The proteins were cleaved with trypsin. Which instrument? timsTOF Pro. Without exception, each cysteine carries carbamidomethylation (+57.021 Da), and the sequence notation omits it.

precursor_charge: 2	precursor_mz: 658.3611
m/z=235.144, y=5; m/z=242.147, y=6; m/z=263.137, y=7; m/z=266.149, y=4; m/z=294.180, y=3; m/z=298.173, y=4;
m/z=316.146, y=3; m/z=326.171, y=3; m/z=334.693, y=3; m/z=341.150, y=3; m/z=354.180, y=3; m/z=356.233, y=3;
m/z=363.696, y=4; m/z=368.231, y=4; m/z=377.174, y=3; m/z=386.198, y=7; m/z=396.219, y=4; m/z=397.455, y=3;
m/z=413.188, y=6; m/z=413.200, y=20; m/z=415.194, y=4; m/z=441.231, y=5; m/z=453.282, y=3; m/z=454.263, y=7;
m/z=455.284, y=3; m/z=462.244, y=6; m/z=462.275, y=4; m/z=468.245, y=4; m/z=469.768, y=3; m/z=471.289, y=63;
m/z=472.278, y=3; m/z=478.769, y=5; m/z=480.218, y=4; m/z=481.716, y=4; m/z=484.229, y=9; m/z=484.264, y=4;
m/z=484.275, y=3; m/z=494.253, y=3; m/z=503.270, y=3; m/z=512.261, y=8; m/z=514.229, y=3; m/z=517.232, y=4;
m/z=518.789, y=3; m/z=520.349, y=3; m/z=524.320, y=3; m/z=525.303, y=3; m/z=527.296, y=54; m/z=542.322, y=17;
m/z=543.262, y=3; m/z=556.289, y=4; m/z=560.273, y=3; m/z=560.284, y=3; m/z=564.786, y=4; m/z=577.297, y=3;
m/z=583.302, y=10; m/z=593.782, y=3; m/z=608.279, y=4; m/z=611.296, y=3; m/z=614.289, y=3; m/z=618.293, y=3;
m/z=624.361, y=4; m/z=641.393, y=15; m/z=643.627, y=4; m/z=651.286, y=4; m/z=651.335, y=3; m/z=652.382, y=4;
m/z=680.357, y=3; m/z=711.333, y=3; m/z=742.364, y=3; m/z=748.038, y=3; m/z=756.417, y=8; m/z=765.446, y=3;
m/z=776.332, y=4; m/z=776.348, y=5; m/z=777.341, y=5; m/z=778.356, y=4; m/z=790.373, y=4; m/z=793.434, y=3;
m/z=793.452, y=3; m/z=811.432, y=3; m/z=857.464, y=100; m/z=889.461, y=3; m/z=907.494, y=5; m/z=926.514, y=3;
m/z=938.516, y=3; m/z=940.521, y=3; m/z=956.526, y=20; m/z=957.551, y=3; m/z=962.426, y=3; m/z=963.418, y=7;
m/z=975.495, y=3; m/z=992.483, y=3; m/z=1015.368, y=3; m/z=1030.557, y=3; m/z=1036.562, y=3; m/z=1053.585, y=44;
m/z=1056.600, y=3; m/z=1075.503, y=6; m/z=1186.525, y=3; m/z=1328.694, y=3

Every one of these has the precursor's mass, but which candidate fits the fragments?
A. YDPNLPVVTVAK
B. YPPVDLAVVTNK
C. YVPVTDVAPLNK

Answer: C

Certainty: high
Peaks accounted for:
471.289	y4+
542.322	y5+
641.393	y6+
756.417	y7+
857.464	y8+
956.526	y9+
478.769	y9++
1053.585	y10+
527.296	y10++
263.137	b2+
454.263	y4-NH3+
525.303	y5-NH3+
624.361	y6-NH3+
938.516	y9-H2O+
469.768	y9-H2O++
1036.562	y10-NH3+
235.144	a2+
298.173	internal PVT
316.146	internal VTD
396.219	internal APLN
413.200	internal PVTD
583.302	internal PVTDVA